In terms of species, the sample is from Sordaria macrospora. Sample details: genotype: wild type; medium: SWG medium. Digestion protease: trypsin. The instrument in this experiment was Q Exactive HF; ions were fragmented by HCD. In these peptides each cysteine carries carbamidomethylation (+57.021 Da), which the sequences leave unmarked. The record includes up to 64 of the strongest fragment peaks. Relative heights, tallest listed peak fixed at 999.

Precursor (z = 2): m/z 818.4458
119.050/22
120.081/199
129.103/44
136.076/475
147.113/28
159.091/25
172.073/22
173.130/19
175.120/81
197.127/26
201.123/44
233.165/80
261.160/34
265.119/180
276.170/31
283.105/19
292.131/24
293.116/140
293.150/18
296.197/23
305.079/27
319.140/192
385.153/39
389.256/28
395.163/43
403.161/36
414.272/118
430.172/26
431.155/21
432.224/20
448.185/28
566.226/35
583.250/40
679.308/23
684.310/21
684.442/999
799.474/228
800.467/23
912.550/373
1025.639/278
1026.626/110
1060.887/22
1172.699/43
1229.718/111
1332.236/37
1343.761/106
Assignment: YENGFILDPVVITR - 0.99
Formula: C76H118N18O22; Calculated mass: 1634.8668 Da; Bonds covered: 10 of 13; Protein match: Inosine-5'-monophosphate dehydrogenase (SMACR_02848, A0A8S8ZTT4); Location: 122-135; Order not shown by the fragments: Y1-E2, P9-V11
Ions assigned:
175.120 y1 +R
276.170 y2 +T
389.256 y3 +I
684.442 y6 +PVV
799.474 y7 +D
912.550 y8 +L
1025.639 y9 +I
1172.699 y10 +F
1229.718 y11 +G
1343.761 y12 +N
293.116 b2 +YE
265.119 a2
172.073 int. NG
197.127 int. PV
233.165 int. FI-28
261.160 int. FI
296.197 int. PVV
319.140 int. NGF
432.224 int. NGFI
448.185 int. ENGF
120.081 imm. F
136.076 imm. Y